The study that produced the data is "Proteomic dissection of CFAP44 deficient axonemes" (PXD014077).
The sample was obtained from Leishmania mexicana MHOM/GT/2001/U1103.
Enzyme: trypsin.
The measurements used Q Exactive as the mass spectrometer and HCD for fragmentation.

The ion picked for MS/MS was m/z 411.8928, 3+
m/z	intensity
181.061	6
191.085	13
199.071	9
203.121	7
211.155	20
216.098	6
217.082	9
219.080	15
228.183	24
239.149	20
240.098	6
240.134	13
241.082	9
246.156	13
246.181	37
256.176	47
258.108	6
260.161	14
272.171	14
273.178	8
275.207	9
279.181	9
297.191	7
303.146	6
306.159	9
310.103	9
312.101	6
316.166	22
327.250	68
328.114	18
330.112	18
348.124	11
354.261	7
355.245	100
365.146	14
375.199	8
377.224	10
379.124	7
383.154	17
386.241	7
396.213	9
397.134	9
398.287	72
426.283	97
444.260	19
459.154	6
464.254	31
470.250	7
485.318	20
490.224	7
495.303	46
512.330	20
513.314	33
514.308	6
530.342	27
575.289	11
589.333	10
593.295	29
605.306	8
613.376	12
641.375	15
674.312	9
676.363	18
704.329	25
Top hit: RVVASQESMVK
Conf.: 0.99
Mods: none | Calculated monoisotopic mass: 1232.6547 Da | Cleavages seen: 8 of 10 | Protein match: Uncharacterized protein (LMXM_32_2440, E9B483) | Taxon: Leishmania mexicana | Neutral mass: 1232.657 Da
Ion assignments:
m/z 191.085: int. SM-CO
m/z 199.071: int. ES-H2O
m/z 216.098: int. SQ
m/z 217.082: int. ES
m/z 219.080: int. SM
m/z 228.183: a2
m/z 239.149: b2-NH3
m/z 240.098: int. QE-H2O
m/z 246.181: y2
m/z 256.176: b2
m/z 258.108: int. QE
m/z 327.250: a3
m/z 330.112: int. ESM-H2O
m/z 348.124: int. ESM
m/z 355.245: b3
m/z 377.224: y3
m/z 398.287: a4
m/z 426.283: b4
m/z 464.254: y4
m/z 485.318: a5
m/z 495.303: b5-H2O
m/z 513.314: b5
m/z 575.289: y5-H2O
m/z 593.295: y5
m/z 613.376: a6
m/z 641.375: b6
m/z 704.329: y6-NH3
Further peaks fit a co-eluting peptide: KPAFLSGEQKK, 3+, precursor 411.57. Ions: y2 275.207, b3 297.191, b4 444.260, y5 589.333, y6 676.363